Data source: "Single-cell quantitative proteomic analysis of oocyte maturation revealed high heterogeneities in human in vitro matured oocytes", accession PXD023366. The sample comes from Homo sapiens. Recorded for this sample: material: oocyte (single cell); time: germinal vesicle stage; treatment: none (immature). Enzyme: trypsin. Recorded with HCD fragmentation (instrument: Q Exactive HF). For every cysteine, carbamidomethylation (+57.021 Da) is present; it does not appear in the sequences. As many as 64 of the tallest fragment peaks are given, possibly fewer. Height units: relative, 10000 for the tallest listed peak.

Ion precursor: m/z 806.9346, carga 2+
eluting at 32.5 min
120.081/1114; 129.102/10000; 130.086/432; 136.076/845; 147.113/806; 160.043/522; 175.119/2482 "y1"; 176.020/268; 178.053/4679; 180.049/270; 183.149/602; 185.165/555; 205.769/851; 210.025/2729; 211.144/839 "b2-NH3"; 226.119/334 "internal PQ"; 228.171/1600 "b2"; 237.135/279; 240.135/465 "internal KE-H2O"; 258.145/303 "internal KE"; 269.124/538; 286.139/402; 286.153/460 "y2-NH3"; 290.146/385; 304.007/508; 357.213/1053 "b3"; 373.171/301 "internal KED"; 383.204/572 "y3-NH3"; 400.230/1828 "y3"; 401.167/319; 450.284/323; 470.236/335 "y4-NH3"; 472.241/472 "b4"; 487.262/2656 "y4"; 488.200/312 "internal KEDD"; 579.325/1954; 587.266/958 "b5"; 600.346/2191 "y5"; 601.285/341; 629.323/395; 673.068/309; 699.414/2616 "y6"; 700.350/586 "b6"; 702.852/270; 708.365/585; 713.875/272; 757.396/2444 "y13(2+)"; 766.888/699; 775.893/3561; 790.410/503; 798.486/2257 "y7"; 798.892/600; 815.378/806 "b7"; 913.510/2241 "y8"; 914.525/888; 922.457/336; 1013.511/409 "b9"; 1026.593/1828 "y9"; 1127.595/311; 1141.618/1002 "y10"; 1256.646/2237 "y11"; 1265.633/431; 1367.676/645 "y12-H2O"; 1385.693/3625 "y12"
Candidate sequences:
1. VKEDDLDVVLSPQR 99%
Molecular formula: C69H117N19O25; Precursor mass error: +4.9 ppm; Intensity explained: 50%; Bond coverage: 12 of 13; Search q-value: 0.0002; From protein: Eukaryotic translation initiation factor 4E transporter (EIF4ENIF1, Q9NRA8); Protein positions: 105-118; Observed mass: 1611.855 Da; Order not shown by the fragments: P12-Q13